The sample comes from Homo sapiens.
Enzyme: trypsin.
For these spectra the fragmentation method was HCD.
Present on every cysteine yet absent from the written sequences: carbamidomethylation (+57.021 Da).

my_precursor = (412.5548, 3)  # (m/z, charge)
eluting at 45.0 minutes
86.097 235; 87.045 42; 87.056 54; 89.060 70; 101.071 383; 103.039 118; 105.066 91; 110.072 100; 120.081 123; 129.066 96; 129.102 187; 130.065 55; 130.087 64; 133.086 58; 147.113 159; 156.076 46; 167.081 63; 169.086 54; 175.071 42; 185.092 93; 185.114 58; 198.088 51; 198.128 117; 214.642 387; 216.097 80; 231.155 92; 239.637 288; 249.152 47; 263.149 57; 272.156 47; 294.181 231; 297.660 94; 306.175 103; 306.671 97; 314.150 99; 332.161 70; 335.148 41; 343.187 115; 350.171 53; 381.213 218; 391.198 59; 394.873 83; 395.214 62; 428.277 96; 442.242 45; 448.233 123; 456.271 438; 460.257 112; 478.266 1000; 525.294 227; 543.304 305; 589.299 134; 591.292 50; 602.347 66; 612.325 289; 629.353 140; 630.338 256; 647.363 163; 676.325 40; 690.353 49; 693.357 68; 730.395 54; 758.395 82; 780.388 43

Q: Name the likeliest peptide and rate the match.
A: RWLSSQPSFK [near certain]

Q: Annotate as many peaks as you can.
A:
86.097 immonium L/I
101.071 immonium Q
120.081 immonium F
129.102 y_1-H2O
130.087 y_1-NH3
147.113 y_1
167.081 int PS-H2O
175.071 int SS
185.092 int PS
198.088 int SQ-H2O
216.097 int SQ
239.637 y_4 2+
263.149 b_4-H2O 2+
272.156 b_4 2+
294.181 y_2
314.150 int PSF-H2O
332.161 int PSF
343.187 b_2
381.213 y_3
428.277 a_3
456.271 b_3
460.257 y_4-H2O
478.266 y_4
525.294 b_4-H2O
543.304 b_4
589.299 y_5-NH3
612.325 b_5-H2O
630.338 b_5
676.325 y_6-NH3
693.357 y_6
730.395 a_6
758.395 b_6
780.388 y_7